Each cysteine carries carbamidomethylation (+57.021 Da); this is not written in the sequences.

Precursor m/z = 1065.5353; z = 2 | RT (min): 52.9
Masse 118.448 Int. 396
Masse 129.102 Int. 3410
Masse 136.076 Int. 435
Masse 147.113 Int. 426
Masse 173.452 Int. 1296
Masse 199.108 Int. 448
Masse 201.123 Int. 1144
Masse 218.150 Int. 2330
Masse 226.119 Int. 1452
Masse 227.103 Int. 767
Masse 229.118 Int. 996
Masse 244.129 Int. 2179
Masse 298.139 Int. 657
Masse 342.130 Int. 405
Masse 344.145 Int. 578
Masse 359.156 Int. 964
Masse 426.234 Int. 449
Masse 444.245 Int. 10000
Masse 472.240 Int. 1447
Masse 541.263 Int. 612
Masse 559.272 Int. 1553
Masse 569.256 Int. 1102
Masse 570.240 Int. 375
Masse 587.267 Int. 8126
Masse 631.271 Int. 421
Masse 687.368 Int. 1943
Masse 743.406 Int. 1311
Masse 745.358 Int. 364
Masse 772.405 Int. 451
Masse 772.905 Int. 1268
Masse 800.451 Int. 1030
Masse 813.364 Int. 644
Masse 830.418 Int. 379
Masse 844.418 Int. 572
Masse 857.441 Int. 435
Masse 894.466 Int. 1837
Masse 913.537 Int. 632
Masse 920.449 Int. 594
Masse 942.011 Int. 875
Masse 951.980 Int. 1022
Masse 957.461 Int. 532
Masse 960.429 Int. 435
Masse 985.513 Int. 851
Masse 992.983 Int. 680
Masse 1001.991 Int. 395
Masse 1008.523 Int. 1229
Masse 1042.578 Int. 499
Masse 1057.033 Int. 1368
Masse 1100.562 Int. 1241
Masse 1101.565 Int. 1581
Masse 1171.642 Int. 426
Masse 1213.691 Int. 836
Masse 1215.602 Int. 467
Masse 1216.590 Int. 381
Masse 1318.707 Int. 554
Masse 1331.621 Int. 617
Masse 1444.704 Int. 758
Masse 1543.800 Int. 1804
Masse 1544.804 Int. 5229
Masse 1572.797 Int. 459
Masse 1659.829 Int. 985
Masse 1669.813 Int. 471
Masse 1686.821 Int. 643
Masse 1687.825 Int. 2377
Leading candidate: DLDKDPEFQELIKDPEAK - high, 99%
Molecular formula: C94H148N22O34
Stretches of unproven order: D1-L2, P6-E7, P15-E16
Marked peaks: 129.10 -> y1-H2O; 147.11 -> y1; 199.11 -> internal-PE-CO; 201.12 -> a2; 218.15 -> y2; 227.10 -> internal-PE; 229.12 -> b2; 244.13 -> internal-DK; 298.14 -> internal-PEA; 342.13 -> internal-DPE; 344.15 -> b3; 359.16 -> internal-DKD; 426.23 -> y4-H2O; 444.25 -> y4; 472.24 -> b4; 541.26 -> y5-H2O; 559.27 -> y5; 569.26 -> b5-H2O; 570.24 -> b5-NH3; 587.27 -> b5; 631.27 -> internal-PEFQE; 687.37 -> y6; 772.41 -> y13 2+; 800.45 -> y7; 813.36 -> b7; 913.54 -> y8; 960.43 -> b8; 1042.58 -> y9; 1543.80 -> y13; 1686.82 -> b14

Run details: The study covers Sulfurospirillum multivorans and Sulfurospirillum cavolei NBRC 109482. For digestion, trypsin was used. Fragmentation: HCD; instrument: Orbitrap Fusion.